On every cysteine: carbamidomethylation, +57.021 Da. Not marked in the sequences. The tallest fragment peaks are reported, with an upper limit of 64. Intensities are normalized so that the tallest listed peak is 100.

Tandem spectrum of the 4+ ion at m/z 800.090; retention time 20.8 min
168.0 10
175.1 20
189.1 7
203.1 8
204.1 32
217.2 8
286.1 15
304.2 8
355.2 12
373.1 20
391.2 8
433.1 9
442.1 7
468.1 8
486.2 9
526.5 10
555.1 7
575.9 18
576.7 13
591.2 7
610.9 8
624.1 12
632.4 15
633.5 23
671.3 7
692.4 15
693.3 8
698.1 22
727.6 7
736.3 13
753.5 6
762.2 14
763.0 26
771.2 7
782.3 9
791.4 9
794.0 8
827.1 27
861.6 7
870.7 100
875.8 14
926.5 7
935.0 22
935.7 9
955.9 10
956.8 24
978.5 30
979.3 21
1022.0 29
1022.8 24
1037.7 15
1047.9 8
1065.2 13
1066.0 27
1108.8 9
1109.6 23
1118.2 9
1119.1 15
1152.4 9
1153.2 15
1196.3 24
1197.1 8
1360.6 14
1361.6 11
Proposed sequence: DSTSLSSESSSSSSESEEEDVGEYRPHHR (0.99)
PTMs: none; Calculated mass: 3196.3301 Da; Share of listed intensity explained: 43%; Protein match: Band 4.1-like protein 2 (EPB41L2, O43491); Position in protein: 733-761; Measured neutral mass: 3196.331 Da; Residues the ladder does not order: D1-S2, L5-S6, S7-E8, G22-H28
Interpreted peaks: 175.1 is y1, 203.1 is b2, 286.1 is b3-H2O, 304.2 is b3, 373.1 is b4-H2O, 391.2 is b4, 486.2 is b5-H2O, 526.5 is y8^2, 575.9 is y9^2, 591.2 is b6, 633.5 is y10^2, 698.1 is y11^2, 827.1 is y13^2, 861.6 is y14-H2O^2, 870.7 is y14^2, 935.0 is y15^2, 978.5 is y16^2, 1022.0 is y17^2, 1152.4 is y20^2, 1196.3 is y21^2

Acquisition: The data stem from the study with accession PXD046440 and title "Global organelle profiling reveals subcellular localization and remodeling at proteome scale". The study's record names Homo sapiens and Human coronavirus OC43. Sample details: strain: HEK293; material: cells. Cleaved with trypsin. Recorded with HCD fragmentation (instrument: Orbitrap Fusion Lumos). Low-resolution MS/MS; allow 0.5 m/z on fragment masses.